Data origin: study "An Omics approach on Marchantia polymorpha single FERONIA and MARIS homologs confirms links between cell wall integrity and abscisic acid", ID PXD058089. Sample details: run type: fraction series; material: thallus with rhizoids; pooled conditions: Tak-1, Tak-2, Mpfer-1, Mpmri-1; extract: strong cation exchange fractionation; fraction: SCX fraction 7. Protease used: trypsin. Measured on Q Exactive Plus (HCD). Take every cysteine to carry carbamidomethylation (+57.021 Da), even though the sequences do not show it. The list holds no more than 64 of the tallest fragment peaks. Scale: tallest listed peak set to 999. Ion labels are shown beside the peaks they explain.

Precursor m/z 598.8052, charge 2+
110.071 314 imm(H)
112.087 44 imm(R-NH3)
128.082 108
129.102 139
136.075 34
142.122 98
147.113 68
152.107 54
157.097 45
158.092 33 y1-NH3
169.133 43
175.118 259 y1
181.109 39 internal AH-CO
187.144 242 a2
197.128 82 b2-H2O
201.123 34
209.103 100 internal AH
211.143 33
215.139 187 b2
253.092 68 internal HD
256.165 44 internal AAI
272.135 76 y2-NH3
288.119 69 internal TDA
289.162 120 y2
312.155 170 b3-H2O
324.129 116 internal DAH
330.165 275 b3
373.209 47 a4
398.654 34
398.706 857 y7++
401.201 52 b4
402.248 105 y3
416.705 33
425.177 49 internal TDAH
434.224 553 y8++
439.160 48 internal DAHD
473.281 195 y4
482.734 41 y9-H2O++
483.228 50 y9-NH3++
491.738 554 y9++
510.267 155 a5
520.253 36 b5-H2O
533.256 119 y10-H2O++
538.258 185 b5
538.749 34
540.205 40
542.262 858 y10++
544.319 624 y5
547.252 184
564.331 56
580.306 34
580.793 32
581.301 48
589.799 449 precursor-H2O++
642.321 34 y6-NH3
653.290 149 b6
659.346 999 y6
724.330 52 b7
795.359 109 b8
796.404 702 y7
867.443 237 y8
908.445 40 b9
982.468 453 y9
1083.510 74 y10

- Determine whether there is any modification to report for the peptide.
  Nope.

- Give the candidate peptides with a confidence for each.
  - LTDAHDAAINR [99%]

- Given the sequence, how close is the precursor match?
  Expected m/z 598.8046; deviation +1.1 ppm.

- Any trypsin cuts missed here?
  No site was missed.

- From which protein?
  WD repeat-containing protein 55 (AXG93_673s1250, A0A176WIB8), residues 98 to 108.

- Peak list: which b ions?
  b2, b3, b4, b5, b6, b7, b8 and b9.